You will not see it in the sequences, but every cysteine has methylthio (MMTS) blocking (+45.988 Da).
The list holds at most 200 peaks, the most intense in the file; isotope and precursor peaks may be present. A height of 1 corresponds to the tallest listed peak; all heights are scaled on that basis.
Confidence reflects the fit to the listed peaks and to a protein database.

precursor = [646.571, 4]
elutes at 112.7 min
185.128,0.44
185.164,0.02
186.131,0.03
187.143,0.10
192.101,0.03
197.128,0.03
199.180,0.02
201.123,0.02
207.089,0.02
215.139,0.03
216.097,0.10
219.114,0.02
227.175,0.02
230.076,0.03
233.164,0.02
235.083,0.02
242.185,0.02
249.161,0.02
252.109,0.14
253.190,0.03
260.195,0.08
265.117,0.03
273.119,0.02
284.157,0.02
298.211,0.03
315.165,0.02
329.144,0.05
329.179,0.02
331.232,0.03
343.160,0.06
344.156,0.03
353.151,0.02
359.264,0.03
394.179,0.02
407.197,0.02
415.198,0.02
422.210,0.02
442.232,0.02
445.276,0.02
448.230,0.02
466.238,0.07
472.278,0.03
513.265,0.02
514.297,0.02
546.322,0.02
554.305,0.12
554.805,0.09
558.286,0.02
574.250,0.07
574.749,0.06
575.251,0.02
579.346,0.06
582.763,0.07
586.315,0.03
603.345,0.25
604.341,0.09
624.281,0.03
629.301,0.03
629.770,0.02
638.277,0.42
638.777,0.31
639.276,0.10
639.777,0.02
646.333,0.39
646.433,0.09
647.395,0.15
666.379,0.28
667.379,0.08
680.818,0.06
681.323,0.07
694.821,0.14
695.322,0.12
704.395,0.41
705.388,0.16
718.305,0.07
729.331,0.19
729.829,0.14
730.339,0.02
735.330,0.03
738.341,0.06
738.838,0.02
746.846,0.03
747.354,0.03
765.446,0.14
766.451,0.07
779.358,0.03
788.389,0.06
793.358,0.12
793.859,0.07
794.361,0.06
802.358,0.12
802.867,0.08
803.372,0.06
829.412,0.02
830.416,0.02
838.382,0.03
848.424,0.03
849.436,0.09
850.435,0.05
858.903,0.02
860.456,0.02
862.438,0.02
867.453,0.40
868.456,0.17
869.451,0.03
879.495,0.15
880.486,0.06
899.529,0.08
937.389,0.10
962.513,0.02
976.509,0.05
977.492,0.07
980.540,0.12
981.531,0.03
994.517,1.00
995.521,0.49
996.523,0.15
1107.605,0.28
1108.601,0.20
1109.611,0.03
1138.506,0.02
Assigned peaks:
* 260.195 = y2 +LK
* 331.232 = y3 +A
* 445.276 = y4 +N
* 546.322 = y5 +T
* 603.345 = y6 +G
* 704.395 = y7 +T
* 867.453 = y8 +Y
* 980.540 = y9 +I
* 252.109 = b2 +HN
* 353.151 = b3 +T
* 466.238 = b4 +L
* 838.382 = b7 +WAD
* 574.250 = b10^2 +HGD
* 638.277 = b11^2 +Q
* 694.821 = b12^2 +I
* 738.341 = b13^2 +S
* 802.358 = b14^2 +Q
* 858.903 = b15^2 +I
* 242.185 = y2-18
* 586.315 = y6-17
* 849.436 = y8-18
* 962.513 = y9-18
* 235.083 = b2-17
* 448.230 = b4-18
* 629.770 = b11-17^2
* 729.331 = b13-18^2
* 793.358 = b14-18^2
* 273.119 = internal-GTN
* 329.179 = internal-NTL
* 344.156 = internal-GTNA
* 574.749 = b10^2 iso1
* 575.251 = b10^2 iso2
* 638.777 = b11^2 iso1
* 639.276 = b11^2 iso2
* 639.777 = b11^2 iso3
* 695.322 = b12^2 iso1
* 729.829 = b13-18^2 iso1
* 738.838 = b13^2 iso1
* 793.859 = b14-18^2 iso1
* 794.361 = b14-18^2 iso2
* 802.867 = b14^2 iso1
* 803.372 = b14^2 iso2
* 850.435 = y8-18 iso1
* 868.456 = y8 iso1
Peptide call: HNTLWADHGDQISQIYTGTNALK
Conf.: very high, 99%
Modifications: none
Elemental formula: C113H171N33O37
Backbone bonds with an ion: 16 of 22
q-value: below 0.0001
Neutral mass: 2582.255 Da
Order taken from the database: H1-N2, W5-D7, H8-D10, L22-K23

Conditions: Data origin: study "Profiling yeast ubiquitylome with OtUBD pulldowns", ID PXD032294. Source organism: Saccharomyces cerevisiae. Sample details: material: whole cell lysate, affinity pulldown eluate; medium: YPD; time: mid-exponential phase. Proteins were subjected to digestion with trypsin. Instrument used: Q Exactive.